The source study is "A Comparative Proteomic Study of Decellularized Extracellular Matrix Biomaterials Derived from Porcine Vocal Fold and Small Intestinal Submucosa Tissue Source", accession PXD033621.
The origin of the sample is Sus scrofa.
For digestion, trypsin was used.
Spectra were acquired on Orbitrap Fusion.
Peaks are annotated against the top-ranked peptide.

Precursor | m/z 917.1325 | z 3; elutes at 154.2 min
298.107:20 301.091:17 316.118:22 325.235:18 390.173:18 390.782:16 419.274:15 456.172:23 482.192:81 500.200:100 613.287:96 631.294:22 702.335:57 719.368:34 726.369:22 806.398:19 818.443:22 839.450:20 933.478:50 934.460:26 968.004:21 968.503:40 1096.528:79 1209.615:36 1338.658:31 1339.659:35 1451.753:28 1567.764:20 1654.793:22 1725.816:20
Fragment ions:
y6	719.368
y7	818.443
y8	933.478
y9	1096.528
y10	1209.615
y11	1338.658
y12	1451.753
y12²⁺	726.369
y17²⁺	968.004
b3	316.118
b6	631.294
b7	702.335
b3-H2O	298.107
b5-H2O	500.200
b6-H2O	613.287
y17²⁺ M+1	968.503
y11 M+1	1339.659
Proposed sequence: [+27.9949]-GTETTLALPIASDLELYDVTENSLR
How sure: 40%
Close rivals: none of these, 60%